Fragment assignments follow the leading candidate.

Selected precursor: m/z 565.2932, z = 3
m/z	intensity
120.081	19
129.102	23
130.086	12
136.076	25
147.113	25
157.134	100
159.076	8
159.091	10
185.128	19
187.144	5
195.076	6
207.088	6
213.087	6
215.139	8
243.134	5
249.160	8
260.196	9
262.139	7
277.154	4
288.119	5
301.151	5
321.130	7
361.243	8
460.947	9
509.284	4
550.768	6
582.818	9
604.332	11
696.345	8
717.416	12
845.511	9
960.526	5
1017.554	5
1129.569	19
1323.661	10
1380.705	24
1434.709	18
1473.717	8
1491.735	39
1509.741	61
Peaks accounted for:
- y1, 147.113
- y2, 260.196
- y3, 361.243
- y5, 604.332
- y6, 717.416
- y7, 845.511
- y8, 1017.554
- y8²⁺, 509.284
- y9²⁺, 582.818
- y11, 1380.705
- y12, 1509.741
- b2, 185.128
- y1-H2O, 129.102
- y1-NH3, 130.086
- y12-H2O, 1491.735
- a2, 157.134
- int(TL-CO), 187.144
- int(TL), 215.139
- int(IE), 243.134
- int(D(+57.02)K), 301.151
- imm(F), 120.081
Candidate sequences: {"AIETDFD(+57.02)KINETLK": "fairly high"}
PTMs: carbamidomethylation on D7; Elemental formula: C74H120N18O27; Precursor mass error: +0.4 ppm; Explained intensity: 70%; Bond coverage: 10 of 13; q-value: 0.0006

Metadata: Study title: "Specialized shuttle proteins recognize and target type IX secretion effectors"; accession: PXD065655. The material is from Flavobacterium johnsoniae. The sample: strain: CJ1827 (streptomycin-resistant derivative of ATCC 17061); material: cell lysate; medium: Casitone Yeast Extract (CYE); extract: anti-GFP co-immunoprecipitation after DSSO cross-linking. The sample was digested using trypsin. The peptides were measured on Q Exactive Plus. Charge deconvolution was applied to those fragments whose charge was readable.